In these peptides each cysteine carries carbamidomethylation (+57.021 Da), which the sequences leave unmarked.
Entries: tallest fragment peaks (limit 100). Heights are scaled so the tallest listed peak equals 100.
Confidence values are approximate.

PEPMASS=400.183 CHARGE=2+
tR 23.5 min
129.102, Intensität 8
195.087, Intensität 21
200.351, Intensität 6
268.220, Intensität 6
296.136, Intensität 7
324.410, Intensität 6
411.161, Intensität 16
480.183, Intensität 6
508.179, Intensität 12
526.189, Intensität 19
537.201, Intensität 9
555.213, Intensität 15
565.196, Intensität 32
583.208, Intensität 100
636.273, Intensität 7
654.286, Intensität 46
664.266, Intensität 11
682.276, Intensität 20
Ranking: {"HGTDDGVV": 0.99}
Modifications: none
Chemical formula: C32H50N10O14
Cleavages seen: 6 of 7
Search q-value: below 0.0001
Protein: Fibrinogen beta chain (FGB, P02675)
Species: Homo sapiens
Neutral mass: 798.351 Da
Order taken from the database: H1-G2
Fragment annotation: 583.208: b6; 654.286: a7; 565.196: b6-18; 195.087: b2; 682.276: b7; 526.189: b5; 411.161: b4; 555.213: a6; 508.179: b5-18; 664.266: b7-18; 296.136: b3

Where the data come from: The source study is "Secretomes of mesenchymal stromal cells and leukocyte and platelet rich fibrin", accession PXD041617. The sample material stems from Homo sapiens. Conditions of this sample: material: L-PRF conditioned medium; extract: conditioned medium, 3 kDa ultrafiltration. enzyme=trypsin. Instrument = LTQ Orbitrap Elite; fragmentation = HCD.